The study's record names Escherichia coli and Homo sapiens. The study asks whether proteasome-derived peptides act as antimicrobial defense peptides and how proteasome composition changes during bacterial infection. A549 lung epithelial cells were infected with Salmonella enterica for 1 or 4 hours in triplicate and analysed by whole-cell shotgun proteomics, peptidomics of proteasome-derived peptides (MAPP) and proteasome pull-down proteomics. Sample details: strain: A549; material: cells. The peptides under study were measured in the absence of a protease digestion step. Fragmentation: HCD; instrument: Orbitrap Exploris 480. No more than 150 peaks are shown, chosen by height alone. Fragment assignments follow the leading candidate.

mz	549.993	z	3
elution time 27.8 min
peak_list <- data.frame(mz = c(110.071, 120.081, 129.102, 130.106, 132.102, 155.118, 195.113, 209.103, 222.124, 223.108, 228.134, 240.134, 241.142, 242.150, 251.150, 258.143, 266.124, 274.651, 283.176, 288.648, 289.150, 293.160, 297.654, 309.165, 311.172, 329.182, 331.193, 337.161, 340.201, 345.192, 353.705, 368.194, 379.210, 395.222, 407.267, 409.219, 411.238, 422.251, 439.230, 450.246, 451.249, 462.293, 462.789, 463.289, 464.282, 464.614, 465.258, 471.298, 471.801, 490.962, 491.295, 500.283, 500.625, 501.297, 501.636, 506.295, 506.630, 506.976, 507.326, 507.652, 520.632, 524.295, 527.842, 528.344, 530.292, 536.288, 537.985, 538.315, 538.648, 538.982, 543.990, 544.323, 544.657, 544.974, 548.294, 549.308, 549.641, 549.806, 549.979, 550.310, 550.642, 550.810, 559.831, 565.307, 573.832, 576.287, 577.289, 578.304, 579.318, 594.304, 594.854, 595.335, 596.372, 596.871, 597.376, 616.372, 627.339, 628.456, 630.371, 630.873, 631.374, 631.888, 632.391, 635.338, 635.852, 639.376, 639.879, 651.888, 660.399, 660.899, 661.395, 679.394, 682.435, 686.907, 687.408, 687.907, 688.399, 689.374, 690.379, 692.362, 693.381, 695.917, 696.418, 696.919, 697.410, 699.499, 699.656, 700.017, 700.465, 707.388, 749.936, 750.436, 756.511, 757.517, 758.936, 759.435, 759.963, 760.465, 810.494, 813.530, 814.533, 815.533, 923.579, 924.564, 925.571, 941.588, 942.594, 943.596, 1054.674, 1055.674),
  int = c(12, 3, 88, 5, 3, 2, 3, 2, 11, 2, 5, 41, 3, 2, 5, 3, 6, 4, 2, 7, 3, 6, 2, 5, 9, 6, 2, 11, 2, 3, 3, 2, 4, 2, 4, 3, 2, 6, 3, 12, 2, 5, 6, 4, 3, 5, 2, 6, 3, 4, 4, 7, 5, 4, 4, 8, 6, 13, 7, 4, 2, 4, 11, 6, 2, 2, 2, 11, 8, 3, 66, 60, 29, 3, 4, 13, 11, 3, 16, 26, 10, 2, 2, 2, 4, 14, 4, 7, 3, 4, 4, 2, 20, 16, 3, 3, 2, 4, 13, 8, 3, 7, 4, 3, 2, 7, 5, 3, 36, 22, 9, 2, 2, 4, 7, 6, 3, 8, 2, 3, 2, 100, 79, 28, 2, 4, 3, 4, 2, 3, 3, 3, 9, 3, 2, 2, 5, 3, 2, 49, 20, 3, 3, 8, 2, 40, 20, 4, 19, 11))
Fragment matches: [(110.071, "immonium H"), (132.102, "y1"), (209.103, "int(AH)"), (240.134, "b2-H2O"), (242.150, "int(LQ)"), (251.150, "int(HL)"), (258.143, "b2"), (266.124, "int(GAH)"), (288.648, "b6-H2O++"), (289.150, "b6-H2O++ isotope"), (297.654, "b6++"), (311.172, "b3-H2O"), (329.182, "b3"), (337.161, "int(AGAH)"), (345.192, "b7-H2O++"), (368.194, "b4-H2O"), (379.210, "int(HLQ)"), (407.267, "y8++"), (409.219, "b8-H2O++"), (439.230, "b5-H2O"), (450.246, "int(AHLQ)"), (451.249, "int(AHLQ) isotope"), (462.789, "y9-NH3++"), (463.289, "y9-NH3++ isotope"), (464.282, "y14+++"), (464.614, "y14+++ isotope"), (471.298, "y9++"), (471.801, "y9++ isotope"), (506.976, "y15+++"), (527.842, "y10++"), (528.344, "y10++ isotope"), (543.990, "precursor-H2O+++"), (544.323, "precursor-H2O+++ isotope"), (544.657, "precursor-H2O+++ 2nd isotope"), (576.287, "b6-H2O"), (577.289, "b6-H2O isotope"), (594.304, "b6"), (596.372, "y11++"), (596.871, "y11++ isotope"), (597.376, "y11++ 2nd isotope"), (628.456, "y5"), (631.888, "y12++"), (632.391, "y12++ isotope"), (651.888, "y13-NH3++"), (660.399, "y13++"), (660.899, "y13++ isotope"), (661.395, "y13++ 2nd isotope"), (687.408, "y14-NH3++"), (687.907, "y14-NH3++ isotope"), (689.374, "b7-H2O"), (690.379, "b7-H2O isotope"), (693.381, "b14-H2O++"), (695.917, "y14++"), (696.418, "y14++ isotope"), (696.919, "y14++ 2nd isotope"), (699.499, "y6"), (707.388, "b7"), (749.936, "b15-H2O++"), (750.436, "b15-H2O++ isotope"), (756.511, "y7"), (757.517, "y7 isotope"), (758.936, "b15++"), (759.435, "b15++ isotope"), (759.963, "y15++"), (760.465, "y15++ isotope"), (813.530, "y8"), (814.533, "y8 isotope"), (815.533, "y8 2nd isotope"), (924.564, "y9-NH3"), (925.571, "y9-NH3 isotope"), (941.588, "y9"), (942.594, "y9 isotope"), (943.596, "y9 2nd isotope"), (1054.674, "y10"), (1055.674, "y10 isotope")]
Sequence: EKAGAHLQGGAKRVII (firm, 99%)
Explained intensity: 68%
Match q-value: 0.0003
From protein: Glyceraldehyde-3-phosphate dehydrogenase (GAPDH, P04406)
Taxon: Homo sapiens